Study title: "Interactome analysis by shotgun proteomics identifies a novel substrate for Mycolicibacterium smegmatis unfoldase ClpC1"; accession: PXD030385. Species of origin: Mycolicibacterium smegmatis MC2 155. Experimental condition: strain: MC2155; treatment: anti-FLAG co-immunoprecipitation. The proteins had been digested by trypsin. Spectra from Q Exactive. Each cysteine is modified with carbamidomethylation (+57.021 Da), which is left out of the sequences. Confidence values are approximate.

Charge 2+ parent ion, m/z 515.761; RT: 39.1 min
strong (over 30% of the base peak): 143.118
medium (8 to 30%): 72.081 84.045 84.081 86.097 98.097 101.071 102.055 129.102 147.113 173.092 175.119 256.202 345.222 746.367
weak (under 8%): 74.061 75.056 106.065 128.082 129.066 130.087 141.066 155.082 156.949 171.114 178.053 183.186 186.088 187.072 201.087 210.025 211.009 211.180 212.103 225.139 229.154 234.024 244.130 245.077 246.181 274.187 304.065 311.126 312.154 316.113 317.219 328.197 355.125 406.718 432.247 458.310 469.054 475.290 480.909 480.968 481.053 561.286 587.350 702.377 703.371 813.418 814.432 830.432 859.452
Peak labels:
* 72.081 = immonium V
* 84.045 = immonium E-18
* 86.097 = immonium L/I
* 101.071 = immonium Q
* 102.055 = immonium E
* 173.092 = a2
* 175.119 = y1
* 201.087 = b2
* 274.187 = y2
* 328.197 = y3-17
* 345.222 = y3
* 406.718 = y7-18^2
* 458.310 = y4
* 587.350 = y5
* 702.377 = y6
* 813.418 = y7-17
* 830.432 = y7
Candidates:
  AEQDELAVR [near certain, 99%]
Mods: none
Chemical formula: C42H71N13O17
Calculated mass: 1029.5091 Da
Cleavages seen: 7 of 8
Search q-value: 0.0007
Protein: Probable acetyl-CoA acetyltransferase (MSMEG_1896, A0QTM4)
Protein's organism: Mycolicibacterium smegmatis
Order not fixed by the main ion series: A1-E2